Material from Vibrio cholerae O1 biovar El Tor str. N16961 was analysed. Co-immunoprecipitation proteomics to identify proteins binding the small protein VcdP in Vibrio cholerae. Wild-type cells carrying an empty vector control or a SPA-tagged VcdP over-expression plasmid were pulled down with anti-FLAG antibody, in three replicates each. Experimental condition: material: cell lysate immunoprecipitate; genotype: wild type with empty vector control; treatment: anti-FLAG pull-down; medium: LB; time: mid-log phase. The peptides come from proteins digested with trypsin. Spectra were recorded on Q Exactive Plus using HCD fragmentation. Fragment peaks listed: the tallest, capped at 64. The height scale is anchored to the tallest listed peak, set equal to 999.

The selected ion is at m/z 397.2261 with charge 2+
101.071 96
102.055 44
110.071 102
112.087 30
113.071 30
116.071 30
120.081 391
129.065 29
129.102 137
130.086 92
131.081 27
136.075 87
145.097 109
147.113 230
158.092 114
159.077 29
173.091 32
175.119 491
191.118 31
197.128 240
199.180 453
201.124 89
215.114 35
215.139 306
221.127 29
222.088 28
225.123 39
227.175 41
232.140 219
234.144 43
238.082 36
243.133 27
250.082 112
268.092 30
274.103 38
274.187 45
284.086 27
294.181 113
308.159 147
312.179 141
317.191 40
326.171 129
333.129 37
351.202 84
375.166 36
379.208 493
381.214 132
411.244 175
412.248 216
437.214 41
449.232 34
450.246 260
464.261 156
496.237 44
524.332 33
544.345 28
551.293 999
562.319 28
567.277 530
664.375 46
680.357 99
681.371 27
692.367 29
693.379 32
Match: LIADSFK
P(correct): 0.99
Modified residues: none; Theoretical neutral mass: 792.4382 Da; Precursor error: -0.6 ppm; Bond coverage: 6 of 6; From protein: Phosphoheptose isomerase (gmhA, Q9KPY2); Taxon: Vibrio cholerae; Order not fixed by the main ion series: none
Peak labels:
101.071 96 ?
102.055 44 ?
110.071 102 ?
112.087 30 ?
113.071 30 ?
116.071 30 ?
120.081 391 Imm-F
129.065 29 ?
129.102 137 y1-H2O
130.086 92 y1-NH3
131.081 27 ?
136.075 87 ?
145.097 109 ?
147.113 230 y1
158.092 114 ?
159.077 29 ?
173.091 32 ?
175.119 491 ?
191.118 31 ?
197.128 240 ?
199.180 453 a2
201.124 89 ?
215.114 35 ?
215.139 306 ?
221.127 29 ?
222.088 28 ?
225.123 39 ?
227.175 41 b2
232.140 219 ?
234.144 43 ?
238.082 36 ?
243.133 27 ?
250.082 112 ?
268.092 30 ?
274.103 38 int(ADS)
274.187 45 ?
284.086 27 ?
294.181 113 y2
308.159 147 ?
312.179 141 ?
317.191 40 ?
326.171 129 ?
333.129 37 ?
351.202 84 ?
375.166 36 ?
379.208 493 ?
381.214 132 y3
411.244 175 ?
412.248 216 ?
437.214 41 ?
449.232 34 ?
450.246 260 ?
464.261 156 ?
496.237 44 y4
524.332 33 ?
544.345 28 ?
551.293 999 ?
562.319 28 ?
567.277 530 y5
664.375 46 ?
680.357 99 y6
681.371 27 ?
692.367 29 ?
693.379 32 ?